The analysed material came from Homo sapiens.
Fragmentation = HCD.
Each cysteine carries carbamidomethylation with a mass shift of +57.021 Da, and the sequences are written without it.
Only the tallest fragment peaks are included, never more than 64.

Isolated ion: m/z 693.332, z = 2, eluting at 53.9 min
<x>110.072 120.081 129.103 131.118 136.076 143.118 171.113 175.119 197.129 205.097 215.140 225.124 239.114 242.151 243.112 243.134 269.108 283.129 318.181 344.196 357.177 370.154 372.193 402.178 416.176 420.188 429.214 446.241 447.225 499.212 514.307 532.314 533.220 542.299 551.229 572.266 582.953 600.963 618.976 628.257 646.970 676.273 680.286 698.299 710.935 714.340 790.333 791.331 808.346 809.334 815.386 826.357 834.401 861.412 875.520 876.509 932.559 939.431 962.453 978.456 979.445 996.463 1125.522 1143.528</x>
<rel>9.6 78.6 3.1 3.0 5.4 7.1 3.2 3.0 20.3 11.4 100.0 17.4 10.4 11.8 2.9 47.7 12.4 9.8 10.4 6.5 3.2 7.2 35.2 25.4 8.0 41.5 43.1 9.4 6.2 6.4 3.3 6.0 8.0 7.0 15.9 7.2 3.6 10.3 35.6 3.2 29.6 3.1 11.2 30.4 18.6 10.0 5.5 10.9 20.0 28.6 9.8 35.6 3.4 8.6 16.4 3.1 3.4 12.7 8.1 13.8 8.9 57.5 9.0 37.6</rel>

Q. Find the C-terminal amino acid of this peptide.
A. Tyrosine (Y).

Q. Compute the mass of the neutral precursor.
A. 1384.649 Da, from (m/z − 1.00728) × 2.

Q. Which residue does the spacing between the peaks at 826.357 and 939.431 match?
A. The separation is 113.074, consistent with leucine or isoleucine (L/I) at residue mass 113.084.

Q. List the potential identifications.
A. ELFGLQFMHTY
Estimated probability: 0.99

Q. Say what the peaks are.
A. Imm-H 110.07, Imm-F 120.08, Imm-Y 136.08, GL-CO internal 143.12, GL internal 171.11, FG internal 205.10, a2 215.14, b2-H2O 225.12, HT internal 239.11, LQ internal 242.15, b2 243.13, MH internal 269.11, y2 283.13, LFG internal 318.18, MHT internal 370.15, b3-H2O 372.19, y3-H2O 402.18, FMH internal 416.18, y3 420.19, b4-H2O 429.21, FGLQ internal 446.24, b4 447.23, y4-H2O 533.22, b5-H2O 542.30, y4 551.23, y9²⁺ 572.27, y5-H2O 680.29, y5 698.30, y6-H2O 808.35, y6-NH3 809.33, y6 826.36, y7 939.43, y8-H2O 978.46, y8-NH3 979.45, y8 996.46, y9-H2O 1125.52, y9 1143.53

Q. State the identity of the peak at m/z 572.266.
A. The peak at m/z 572.266 comes from y9²⁺, that is, the last 9 residues (FGLQFMHTY), charge 2+.

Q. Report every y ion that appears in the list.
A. y2, y3, y4, y5, y6, y7, y8 and y9.

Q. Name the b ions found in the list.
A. b2 and b4.

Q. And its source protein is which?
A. Leucine-rich repeat-containing protein 39 (LRRC39, Q96DD0), residues 299 to 309.